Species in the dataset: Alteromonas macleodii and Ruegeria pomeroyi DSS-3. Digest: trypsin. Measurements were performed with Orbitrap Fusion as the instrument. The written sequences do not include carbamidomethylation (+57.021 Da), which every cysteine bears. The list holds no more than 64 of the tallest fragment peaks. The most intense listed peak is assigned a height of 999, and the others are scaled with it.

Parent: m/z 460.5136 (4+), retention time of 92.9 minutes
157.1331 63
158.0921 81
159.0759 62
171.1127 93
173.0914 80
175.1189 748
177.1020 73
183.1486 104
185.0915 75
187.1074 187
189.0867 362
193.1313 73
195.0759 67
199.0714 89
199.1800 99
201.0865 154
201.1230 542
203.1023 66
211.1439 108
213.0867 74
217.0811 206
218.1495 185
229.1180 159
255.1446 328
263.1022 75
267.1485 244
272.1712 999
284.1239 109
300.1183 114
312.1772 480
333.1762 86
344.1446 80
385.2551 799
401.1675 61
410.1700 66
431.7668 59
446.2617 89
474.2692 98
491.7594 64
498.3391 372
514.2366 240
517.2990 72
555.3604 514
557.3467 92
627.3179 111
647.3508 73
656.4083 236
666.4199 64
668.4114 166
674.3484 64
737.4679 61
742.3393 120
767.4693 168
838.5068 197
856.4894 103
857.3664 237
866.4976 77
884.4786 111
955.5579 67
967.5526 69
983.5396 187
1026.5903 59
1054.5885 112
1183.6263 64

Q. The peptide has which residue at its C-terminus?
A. R = arginine.

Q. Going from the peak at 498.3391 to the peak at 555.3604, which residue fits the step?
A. The gap is 57.0213, which matches glycine (G), residue mass 57.0215.

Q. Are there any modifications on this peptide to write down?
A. Nope.

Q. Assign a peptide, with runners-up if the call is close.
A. DTTTVRPIVAETGLLPR
How sure: 99%

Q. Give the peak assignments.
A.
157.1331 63 unknown
158.0921 81 y1-NH3
159.0759 62 internal-TG
171.1127 93 internal-VA
173.0914 80 internal-AE-CO
175.1189 748 y1
177.1020 73 unknown
183.1486 104 internal-PI-CO
185.0915 75 internal-TT-H2O
187.1074 187 unknown
189.0867 362 a2
193.1313 73 y3 2+
195.0759 67 unknown
199.0714 89 b2-H2O
199.1800 99 unknown
201.0865 154 internal-AE
201.1230 542 internal-TV
203.1023 66 internal-TT
211.1439 108 internal-PI
213.0867 74 unknown
217.0811 206 b2
218.1495 185 unknown
229.1180 159 unknown
255.1446 328 y2-NH3
263.1022 75 unknown
267.1485 244 unknown
272.1712 999 y2
284.1239 109 unknown
300.1183 114 b3-H2O
312.1772 480 unknown
333.1762 86 unknown
344.1446 80 unknown
385.2551 799 y3
401.1675 61 b4-H2O
410.1700 66 unknown
431.7668 59 unknown
446.2617 89 unknown
474.2692 98 unknown
491.7594 64 unknown
498.3391 372 y4
514.2366 240 unknown
517.2990 72 unknown
555.3604 514 y5
557.3467 92 unknown
627.3179 111 unknown
647.3508 73 unknown
656.4083 236 y6
666.4199 64 unknown
668.4114 166 unknown
674.3484 64 b6
737.4679 61 unknown
742.3393 120 unknown
767.4693 168 unknown
838.5068 197 unknown
856.4894 103 y8
857.3664 237 unknown
866.4976 77 unknown
884.4786 111 b8
955.5579 67 y9
967.5526 69 unknown
983.5396 187 unknown
1026.5903 59 a10
1054.5885 112 b10
1183.6263 64 b11

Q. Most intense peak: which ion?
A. The ion observed at m/z 272.1712 is y2. It represents the last 2 residues (PR), charge 1+.